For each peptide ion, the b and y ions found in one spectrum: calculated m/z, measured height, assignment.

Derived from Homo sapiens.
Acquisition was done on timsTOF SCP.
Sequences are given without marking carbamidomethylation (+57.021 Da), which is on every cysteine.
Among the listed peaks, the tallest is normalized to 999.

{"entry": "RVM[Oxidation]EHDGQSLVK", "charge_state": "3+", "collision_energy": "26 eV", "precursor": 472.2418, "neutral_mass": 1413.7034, "peak_mz": [528.730, 335.160, 532.255, 485.214, 442.235, 669.314, 392.674, 746.404, 634.806, 841.362], "I": [999, 835, 790, 765, 734, 455, 449, 335, 291, 240], "ann": ["b9++", "b5++", "b4", "b8++", "y8++", "b5", "b6++", "y7", "b11++", "b7"]}

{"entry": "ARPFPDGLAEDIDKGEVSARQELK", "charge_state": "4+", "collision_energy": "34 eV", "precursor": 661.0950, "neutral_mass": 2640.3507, "peak_mz": [371.188, 472.267, 741.368, 905.952, 228.146, 894.460, 530.293, 984.987, 622.852, 673.399, 558.804, 925.489, 427.730, 831.468, 854.452, 858.942, 856.418, 389.239, 684.346, 736.907, 744.436, 680.365, 1116.601, 794.420, 517.298, 463.248], "I": [999, 971, 963, 914, 900, 836, 815, 737, 730, 716, 701, 701, 687, 666, 659, 617, 609, 539, 489, 489, 418, 404, 404, 383, 241, 191], "ann": ["b7++", "b4", "b7", "b17++", "b2", "y16++", "y9++", "b19++", "y11++", "y5", "y10++", "b9", "b8++", "y7", "b8", "y15++", "b16++", "y3", "b6", "y13++", "y6", "y12++", "y10", "y14++", "y4", "b9++"]}

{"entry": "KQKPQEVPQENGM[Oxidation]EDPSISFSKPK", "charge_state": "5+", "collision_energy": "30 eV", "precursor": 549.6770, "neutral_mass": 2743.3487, "peak_mz": [468.269, 495.785, 719.848, 459.293, 347.200, 691.337, 372.261, 244.166, 806.477, 739.410, 532.298, 693.393, 606.361, 755.870, 610.367, 838.478, 370.208, 926.431, 1234.631, 877.904, 990.562, 682.352], "I": [999, 945, 945, 822, 738, 722, 707, 699, 684, 645, 615, 615, 607, 553, 546, 484, 438, 430, 407, 392, 230, 138], "ann": ["b8++", "y9++", "y13++", "y4", "y6++", "y12++", "y3", "y2", "y7", "b6", "b9++", "y6", "y5", "b13++", "b5", "b7", "b6++", "b16++", "y11", "b15++", "y9", "b12++"]}

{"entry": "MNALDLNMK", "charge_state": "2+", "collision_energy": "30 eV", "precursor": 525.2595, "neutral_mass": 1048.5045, "peak_mz": [918.471, 804.428, 620.307, 430.212, 505.280, 317.128, 246.091, 733.391, 392.196], "I": [999, 959, 747, 692, 692, 637, 629, 582, 385], "ann": ["y8", "y7", "y5", "b4", "y4", "b3", "b2", "y6", "y3"]}

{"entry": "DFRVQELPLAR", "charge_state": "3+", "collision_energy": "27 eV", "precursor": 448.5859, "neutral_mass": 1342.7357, "peak_mz": [456.293, 263.103, 359.240, 646.331, 775.373, 518.272, 175.119], "I": [999, 699, 463, 300, 249, 223, 39], "ann": ["y4", "b2", "y3", "b5", "b6", "b4", "y1"]}

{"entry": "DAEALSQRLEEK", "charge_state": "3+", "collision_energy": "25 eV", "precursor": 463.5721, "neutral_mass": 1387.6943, "peak_mz": [316.114, 601.822, 445.241, 387.151, 401.725, 537.301, 501.783, 637.341, 518.282, 674.383, 802.442, 276.155, 889.474, 436.217], "I": [999, 928, 752, 597, 553, 508, 442, 424, 407, 349, 279, 234, 203, 40], "ann": ["b3", "y10++", "y7++", "b4", "y6++", "y9++", "y8++", "y11++", "y4", "y5", "y6", "y2", "y7", "b8++"]}

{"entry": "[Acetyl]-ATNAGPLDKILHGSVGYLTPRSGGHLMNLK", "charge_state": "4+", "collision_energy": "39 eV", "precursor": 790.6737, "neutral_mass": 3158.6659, "peak_mz": [568.819, 505.280, 378.215, 435.237, 329.146, 605.330, 755.423, 554.257, 1136.631, 812.445, 457.204, 869.466, 1423.784], "I": [999, 541, 440, 415, 397, 310, 270, 256, 245, 224, 170, 155, 32], "ann": ["b11++", "y4", "y6++", "y8++", "b3", "y11++", "y6", "b6", "b11", "y7", "b5", "y8", "y13"]}

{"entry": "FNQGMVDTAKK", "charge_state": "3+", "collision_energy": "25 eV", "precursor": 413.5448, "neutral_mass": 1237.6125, "peak_mz": [661.388, 425.229, 346.245, 331.198, 447.199, 562.320, 578.239, 275.208, 849.450, 489.258, 447.293, 977.508], "I": [999, 776, 744, 725, 617, 611, 598, 592, 554, 541, 401, 369], "ann": ["y6", "y8++", "y3", "y6++", "b4", "y5", "b5", "y2", "y8", "y9++", "y4", "y9"]}

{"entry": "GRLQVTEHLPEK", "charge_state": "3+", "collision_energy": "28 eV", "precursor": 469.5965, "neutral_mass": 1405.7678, "peak_mz": [461.249, 243.650, 373.208, 921.490, 328.198, 517.791, 630.838, 623.351, 214.130, 312.179, 566.317, 752.394, 784.431, 327.214, 455.272, 554.341, 486.292, 1034.574, 276.155, 655.389, 853.441], "I": [999, 701, 657, 564, 544, 512, 467, 443, 439, 439, 435, 423, 419, 407, 391, 383, 379, 342, 310, 306, 258], "ann": ["b8++", "y4++", "y3", "b8", "b6++", "b9++", "b11++", "y5", "b2", "y5++", "b10++", "y6", "b7", "b3", "b4", "b5", "y4", "b9", "y2", "b6", "y7"]}

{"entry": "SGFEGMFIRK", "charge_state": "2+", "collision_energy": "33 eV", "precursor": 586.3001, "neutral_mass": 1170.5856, "peak_mz": [751.428, 416.298, 563.366, 421.172, 292.129, 478.193, 880.471, 694.407], "I": [999, 699, 496, 464, 444, 379, 353, 313], "ann": ["y6", "y3", "y4", "b4", "b3", "b5", "y7", "y5"]}

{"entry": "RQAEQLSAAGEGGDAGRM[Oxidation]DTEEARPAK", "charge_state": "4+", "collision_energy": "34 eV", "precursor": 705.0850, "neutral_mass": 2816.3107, "peak_mz": [478.251, 307.156, 363.698, 838.886, 884.458, 442.733, 1002.956, 955.496, 407.214, 931.919, 613.305, 903.408, 810.376, 813.421, 485.247, 451.241, 506.762, 660.322, 958.929, 724.352, 599.794, 726.389, 1016.501, 1012.517, 901.416, 967.437, 800.426, 671.383, 781.865, 542.341, 356.204], "I": [999, 802, 792, 726, 715, 693, 693, 672, 660, 639, 628, 622, 590, 584, 546, 540, 540, 524, 470, 453, 426, 388, 382, 360, 339, 322, 306, 300, 279, 136, 115], "ann": ["b9++", "b5++", "b6++", "y16++", "b8", "b8++", "y20++", "b9", "b7++", "y18++", "b5", "y17++", "y15++", "b7", "b4", "y8++", "b10++", "y11++", "b19++", "y13++", "b12++", "b6", "y9", "b10", "b18++", "y19++", "y7", "y6", "y14++", "y5", "b3"]}